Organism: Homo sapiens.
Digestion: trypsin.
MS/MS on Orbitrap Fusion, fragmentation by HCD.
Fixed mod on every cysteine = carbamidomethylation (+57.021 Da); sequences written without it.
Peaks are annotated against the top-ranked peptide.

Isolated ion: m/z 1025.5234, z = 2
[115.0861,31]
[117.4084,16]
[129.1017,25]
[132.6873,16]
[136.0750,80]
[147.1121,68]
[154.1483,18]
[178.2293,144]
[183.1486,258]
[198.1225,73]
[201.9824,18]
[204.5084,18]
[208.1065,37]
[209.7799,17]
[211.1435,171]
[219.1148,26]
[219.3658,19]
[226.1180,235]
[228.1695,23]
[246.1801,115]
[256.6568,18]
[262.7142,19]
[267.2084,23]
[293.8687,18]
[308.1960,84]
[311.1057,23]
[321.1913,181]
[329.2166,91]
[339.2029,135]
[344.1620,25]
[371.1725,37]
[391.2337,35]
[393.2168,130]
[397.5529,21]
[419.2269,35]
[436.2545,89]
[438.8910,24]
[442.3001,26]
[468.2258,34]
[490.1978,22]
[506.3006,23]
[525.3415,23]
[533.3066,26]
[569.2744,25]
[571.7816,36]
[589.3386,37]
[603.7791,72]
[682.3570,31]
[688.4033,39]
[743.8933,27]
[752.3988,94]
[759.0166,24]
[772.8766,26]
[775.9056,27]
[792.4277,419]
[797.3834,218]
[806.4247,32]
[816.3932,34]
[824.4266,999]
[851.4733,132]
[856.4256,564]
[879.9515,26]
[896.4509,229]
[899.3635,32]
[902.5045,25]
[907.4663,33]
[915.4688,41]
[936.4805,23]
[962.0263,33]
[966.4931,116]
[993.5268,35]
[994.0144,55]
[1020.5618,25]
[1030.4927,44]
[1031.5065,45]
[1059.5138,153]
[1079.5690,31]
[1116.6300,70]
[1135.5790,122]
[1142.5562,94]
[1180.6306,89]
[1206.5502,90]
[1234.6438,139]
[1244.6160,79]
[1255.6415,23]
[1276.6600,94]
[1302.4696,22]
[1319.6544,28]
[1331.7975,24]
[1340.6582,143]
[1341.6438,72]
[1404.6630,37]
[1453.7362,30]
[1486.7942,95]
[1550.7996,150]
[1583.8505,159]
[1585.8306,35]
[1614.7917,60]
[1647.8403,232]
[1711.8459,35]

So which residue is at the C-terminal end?
It is lysine (K).

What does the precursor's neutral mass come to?
From (m/z − 1.00728) × 2 we get 2049.032 Da.

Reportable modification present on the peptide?
Yes, the following: oxidation on M13 and oxidation on M15.

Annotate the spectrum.
ion	m/z
y1+ +K	147.11
y2+ +V	246.18
y3+ +M(ox)	393.22
y4+ +I	506.30
y6+ +YM(ox)	816.39
y7+ +V	915.47
y8+ +D	1030.49
y10+ +TI	1244.62
y11+ +C	1404.66
y13+ +PI	1614.79
y14+ +P	1711.85
y14++	856.43
b2+ +LP	211.14
b3+ +Q	339.20
b4+ +P	436.25
b5+ +P	533.31
b7+ +IC	806.42
b8+ +T	907.47
b9+ +I	1020.56
b10+ +D	1135.58
b11+ +V	1234.64
y1-H2O+	129.10
y2-H2O+	228.17
y3-CH4SO+	329.22
y4-CH4SO+	442.30
y5-CH4SO+	589.34
y6-CH4SO+	752.40
y7-CH4SO+	851.47
y8-CH4SO+	966.49
y10-CH4SO+	1180.63
y11-CH4SO+	1340.66
y12-CH4SO+	1453.74
y13-CH4SO+	1550.80
y14-CH4SO+	1647.84
y14-CH4SO++	824.43
b3-H2O+	321.19
b4-NH3+	419.23
a2+	183.15
p-CH4SO++	993.53
int(PPI)	308.20
int(PIC)	371.17
int(PPIC)	468.23
int(CTID)	490.20
int(PPICT)	569.27
int(PPICTI)	682.36
immonium Y	136.08

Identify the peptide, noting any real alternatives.
* LPQPPICTIDVYM(ox)IM(ox)VK: firm

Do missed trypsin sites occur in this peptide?
No.

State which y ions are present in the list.
y1, y2, y3, y4, y6, y7, y8, y10, y11, y13 and y14.